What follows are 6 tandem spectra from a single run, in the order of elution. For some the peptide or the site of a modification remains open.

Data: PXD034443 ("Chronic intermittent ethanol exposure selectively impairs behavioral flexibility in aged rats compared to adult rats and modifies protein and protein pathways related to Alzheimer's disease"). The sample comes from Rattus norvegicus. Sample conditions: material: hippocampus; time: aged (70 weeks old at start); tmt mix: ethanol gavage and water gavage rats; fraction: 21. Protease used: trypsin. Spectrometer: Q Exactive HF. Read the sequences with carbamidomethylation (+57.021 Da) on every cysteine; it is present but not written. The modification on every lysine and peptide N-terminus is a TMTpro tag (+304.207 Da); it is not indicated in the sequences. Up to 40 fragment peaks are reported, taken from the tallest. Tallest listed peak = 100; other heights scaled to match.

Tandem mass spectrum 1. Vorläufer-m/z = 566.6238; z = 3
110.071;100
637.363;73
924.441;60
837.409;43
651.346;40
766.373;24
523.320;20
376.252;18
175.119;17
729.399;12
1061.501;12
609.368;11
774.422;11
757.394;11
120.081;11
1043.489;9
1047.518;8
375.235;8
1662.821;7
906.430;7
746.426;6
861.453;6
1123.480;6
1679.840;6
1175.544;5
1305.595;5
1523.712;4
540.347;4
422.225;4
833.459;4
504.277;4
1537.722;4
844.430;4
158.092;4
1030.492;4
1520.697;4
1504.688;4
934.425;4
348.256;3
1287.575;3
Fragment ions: no ion series assigned
Match: none found
Observed mass: 1696.850 Da

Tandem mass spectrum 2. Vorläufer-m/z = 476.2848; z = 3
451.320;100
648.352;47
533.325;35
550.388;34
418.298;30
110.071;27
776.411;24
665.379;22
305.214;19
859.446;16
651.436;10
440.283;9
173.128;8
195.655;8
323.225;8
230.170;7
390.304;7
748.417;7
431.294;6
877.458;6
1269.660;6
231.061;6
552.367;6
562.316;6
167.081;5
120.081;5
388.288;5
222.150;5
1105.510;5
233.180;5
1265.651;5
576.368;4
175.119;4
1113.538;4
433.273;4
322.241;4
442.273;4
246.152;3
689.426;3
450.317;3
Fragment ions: 231.061: internal DD, 305.214: intact tag, 390.304: a1, 418.298: b1, 451.320: y1, 533.325: b2, 550.388: y2, 648.352: b3, 651.436: y3, 748.417: a4, 776.411: b4, 859.446: b5-H2O, 877.458: b5
Match: IDDQTVK (prob. 90%)
Mods: only the fixed ones | Intensity explained: 65% | Bonds covered: 6 of 6 | Observed mass: 1425.833 Da | Residues whose order the peaks leave open: none

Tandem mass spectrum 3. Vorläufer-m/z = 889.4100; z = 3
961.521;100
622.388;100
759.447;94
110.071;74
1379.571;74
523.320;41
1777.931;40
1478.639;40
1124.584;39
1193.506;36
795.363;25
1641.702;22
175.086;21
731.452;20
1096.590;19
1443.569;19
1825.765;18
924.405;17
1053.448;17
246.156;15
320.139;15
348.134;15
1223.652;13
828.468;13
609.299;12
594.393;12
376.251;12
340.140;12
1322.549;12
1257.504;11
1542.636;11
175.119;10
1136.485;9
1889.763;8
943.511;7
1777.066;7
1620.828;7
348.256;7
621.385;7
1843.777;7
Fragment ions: no ion series assigned
Match: none found
Observed mass: 2665.208 Da

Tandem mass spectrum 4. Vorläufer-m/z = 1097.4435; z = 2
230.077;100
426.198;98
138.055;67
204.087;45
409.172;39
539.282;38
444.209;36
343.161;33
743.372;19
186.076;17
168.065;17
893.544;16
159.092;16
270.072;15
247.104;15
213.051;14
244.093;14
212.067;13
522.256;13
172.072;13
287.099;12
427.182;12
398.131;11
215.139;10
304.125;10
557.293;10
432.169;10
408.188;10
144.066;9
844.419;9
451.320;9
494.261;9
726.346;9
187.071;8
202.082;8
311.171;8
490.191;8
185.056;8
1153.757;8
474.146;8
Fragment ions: no ion series assigned
Match: unknown
Observed mass: 2192.872 Da

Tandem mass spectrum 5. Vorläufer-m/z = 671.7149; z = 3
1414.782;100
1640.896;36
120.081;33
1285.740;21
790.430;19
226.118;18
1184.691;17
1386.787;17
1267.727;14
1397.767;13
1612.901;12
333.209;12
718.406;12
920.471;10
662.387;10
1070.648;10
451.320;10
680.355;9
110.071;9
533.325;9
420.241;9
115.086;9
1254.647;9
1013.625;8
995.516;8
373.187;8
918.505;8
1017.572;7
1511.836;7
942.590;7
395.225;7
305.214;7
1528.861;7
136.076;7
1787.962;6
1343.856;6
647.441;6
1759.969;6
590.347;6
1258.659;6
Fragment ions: no ion series assigned
Match: not identified
Observed mass: 2012.123 Da

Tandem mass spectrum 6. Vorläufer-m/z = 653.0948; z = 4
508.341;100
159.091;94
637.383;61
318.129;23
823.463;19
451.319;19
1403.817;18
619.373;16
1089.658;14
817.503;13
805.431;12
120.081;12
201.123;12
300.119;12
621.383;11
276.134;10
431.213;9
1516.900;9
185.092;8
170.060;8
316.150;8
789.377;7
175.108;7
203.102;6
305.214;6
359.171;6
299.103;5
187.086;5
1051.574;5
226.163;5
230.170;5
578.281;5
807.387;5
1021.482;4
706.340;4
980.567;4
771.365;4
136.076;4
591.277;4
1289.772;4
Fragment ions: no ion series assigned
Match: unassigned
Observed mass: 2608.350 Da